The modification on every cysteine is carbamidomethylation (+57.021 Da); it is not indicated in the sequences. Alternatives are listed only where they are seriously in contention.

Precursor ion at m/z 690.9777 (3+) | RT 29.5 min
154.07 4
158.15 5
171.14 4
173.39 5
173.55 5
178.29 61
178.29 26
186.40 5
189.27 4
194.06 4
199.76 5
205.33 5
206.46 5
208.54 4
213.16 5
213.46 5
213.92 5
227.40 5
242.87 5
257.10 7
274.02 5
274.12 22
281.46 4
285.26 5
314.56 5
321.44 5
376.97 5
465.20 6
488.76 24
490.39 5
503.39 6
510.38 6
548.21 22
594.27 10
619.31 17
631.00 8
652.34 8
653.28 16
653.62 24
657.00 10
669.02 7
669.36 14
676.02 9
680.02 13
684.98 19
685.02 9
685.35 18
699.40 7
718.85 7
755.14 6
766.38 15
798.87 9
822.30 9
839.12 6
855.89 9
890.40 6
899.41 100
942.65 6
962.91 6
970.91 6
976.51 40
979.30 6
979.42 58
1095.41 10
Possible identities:
  ICSNCGHHEPIFGTGGAEK: 99%
Formula: C86H131N27O29S2 | Calculated monoisotopic mass: 2069.9047 Da | Explained intensity: 49% | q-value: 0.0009 | Source protein: Iron-sulfur cluster carrier protein (mrp, P0AF08) | Position in protein: 282-300 | Species: Escherichia coli | Residues whose order the peaks leave open: G6-E9, P10-I11, G13-E18
Annotated peaks: 274.12 -> b2+; 488.76 -> y10++; 548.21 -> b9++; 619.31 -> y7+; 653.28 -> b11++; 684.98 -> p-H2O+++; 718.85 -> y14++; 766.38 -> y8+; 798.87 -> y15++; 855.89 -> y16++; 890.40 -> y17-H2O++; 899.41 -> y17++; 962.91 -> b18++; 970.91 -> y18-NH3++; 976.51 -> y10+; 979.42 -> y18++; 1095.41 -> b9+

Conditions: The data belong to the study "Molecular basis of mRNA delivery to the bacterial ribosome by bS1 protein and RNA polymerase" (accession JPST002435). Sampled organism(s): Escherichia coli. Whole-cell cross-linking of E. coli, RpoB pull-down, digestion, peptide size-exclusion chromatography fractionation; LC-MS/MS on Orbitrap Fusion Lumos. Experimental condition: fraction: peptide SEC fraction 10. The protease here was trypsin. Instrument: Orbitrap Fusion Lumos, HCD.